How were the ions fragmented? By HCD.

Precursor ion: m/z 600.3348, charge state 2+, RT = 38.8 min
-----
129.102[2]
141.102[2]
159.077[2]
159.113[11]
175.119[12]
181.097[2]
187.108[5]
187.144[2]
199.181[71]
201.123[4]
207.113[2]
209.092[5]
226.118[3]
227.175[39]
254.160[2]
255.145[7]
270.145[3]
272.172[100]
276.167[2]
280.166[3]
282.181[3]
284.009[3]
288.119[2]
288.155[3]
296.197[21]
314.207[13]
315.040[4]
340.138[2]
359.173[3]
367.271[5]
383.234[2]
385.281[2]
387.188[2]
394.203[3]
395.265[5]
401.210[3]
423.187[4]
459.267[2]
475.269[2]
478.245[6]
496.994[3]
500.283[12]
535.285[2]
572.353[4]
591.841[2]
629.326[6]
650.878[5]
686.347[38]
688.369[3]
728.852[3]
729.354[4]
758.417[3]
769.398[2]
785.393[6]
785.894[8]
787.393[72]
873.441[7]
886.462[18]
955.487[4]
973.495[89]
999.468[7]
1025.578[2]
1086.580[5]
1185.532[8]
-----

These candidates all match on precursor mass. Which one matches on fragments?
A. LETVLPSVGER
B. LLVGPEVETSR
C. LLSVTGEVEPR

C, that is, LLSVTGEVEPR.

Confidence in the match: 99%
Fragment annotation: y1 (175.119), y2 (272.172), y3 (401.210), y4 (500.283), y5 (629.326), y6 (686.347), y7 (787.393), y7++ (394.203), y8 (886.462), y9 (973.495), y10 (1086.580), b2 (227.175), b3 (314.207), y2-H2O (254.160), y2-NH3 (255.145), y9-H2O (955.487), y9-H2O++ (478.245), y10-NH3++ (535.285), b3-H2O (296.197), b4-H2O (395.265), a2 (199.181), TG internal (159.077), SV-CO internal (159.113), SV internal (187.108), LS internal (201.123), SVT-H2O internal (270.145), TGE internal (288.119), SVT internal (288.155), VTGE internal (387.188)